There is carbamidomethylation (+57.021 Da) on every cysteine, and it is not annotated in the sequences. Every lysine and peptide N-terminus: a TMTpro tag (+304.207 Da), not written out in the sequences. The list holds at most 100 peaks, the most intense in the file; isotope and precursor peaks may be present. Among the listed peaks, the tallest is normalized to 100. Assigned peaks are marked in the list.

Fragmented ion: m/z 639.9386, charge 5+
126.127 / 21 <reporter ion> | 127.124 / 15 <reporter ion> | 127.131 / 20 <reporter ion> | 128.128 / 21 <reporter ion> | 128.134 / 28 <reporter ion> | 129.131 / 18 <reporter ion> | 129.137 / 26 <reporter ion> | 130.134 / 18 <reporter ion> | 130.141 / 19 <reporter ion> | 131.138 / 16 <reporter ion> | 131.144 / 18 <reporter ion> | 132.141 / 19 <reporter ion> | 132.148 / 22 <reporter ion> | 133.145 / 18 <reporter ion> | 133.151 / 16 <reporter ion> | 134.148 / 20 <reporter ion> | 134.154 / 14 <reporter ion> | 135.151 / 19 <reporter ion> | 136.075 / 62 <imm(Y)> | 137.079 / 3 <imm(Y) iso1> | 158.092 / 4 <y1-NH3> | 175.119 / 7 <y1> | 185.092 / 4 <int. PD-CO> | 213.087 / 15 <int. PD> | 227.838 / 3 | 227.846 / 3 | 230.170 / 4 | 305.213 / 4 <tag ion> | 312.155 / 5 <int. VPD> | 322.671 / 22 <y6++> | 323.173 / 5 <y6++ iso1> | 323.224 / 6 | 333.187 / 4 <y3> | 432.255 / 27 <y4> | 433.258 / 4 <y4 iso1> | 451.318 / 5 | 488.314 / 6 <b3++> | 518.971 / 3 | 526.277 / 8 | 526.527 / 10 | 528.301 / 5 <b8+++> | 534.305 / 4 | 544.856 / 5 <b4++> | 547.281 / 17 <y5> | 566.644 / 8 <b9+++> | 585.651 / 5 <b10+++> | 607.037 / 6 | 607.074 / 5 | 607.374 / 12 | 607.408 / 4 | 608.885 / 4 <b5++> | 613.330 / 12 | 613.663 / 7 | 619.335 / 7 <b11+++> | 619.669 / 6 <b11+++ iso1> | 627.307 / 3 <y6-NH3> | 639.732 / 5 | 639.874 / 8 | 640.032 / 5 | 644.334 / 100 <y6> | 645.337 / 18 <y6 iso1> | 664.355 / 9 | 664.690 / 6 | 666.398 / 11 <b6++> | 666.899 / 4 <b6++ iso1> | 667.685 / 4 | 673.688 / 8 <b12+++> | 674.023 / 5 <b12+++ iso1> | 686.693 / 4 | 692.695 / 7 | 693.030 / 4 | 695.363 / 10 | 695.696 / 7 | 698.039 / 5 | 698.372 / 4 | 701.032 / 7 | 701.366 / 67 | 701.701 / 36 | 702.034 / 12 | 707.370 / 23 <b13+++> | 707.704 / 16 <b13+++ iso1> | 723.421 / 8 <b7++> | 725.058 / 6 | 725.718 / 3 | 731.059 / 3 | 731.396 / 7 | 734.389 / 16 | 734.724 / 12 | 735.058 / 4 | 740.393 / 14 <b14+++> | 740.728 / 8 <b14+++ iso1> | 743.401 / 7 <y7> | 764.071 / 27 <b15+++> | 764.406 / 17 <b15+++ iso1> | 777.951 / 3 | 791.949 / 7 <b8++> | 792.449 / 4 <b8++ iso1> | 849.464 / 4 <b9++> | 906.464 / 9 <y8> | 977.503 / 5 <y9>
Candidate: KTHIQDNHDGTYTVAYVPDVTGR, 99%
PTMs: only the fixed ones
Molecular formula: C128[13C]14H221N35[15N]4O44
Cleavages seen: 19 of 22
From protein: Filamin-A (FLNA, P21333)
Organism: Homo sapiens
Measured neutral mass: 3194.657 Da
Residues the ladder does not order: K1-H3, T21-G22

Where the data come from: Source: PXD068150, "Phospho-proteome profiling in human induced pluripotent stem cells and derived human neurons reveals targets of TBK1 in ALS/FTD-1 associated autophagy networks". Organism of origin: Homo sapiens. The sample: method: TMTpro 18-plex, Orbitrap HCD MS2. Peptides were generated by digestion with trypsin. The peptide ions were fragmented by HCD.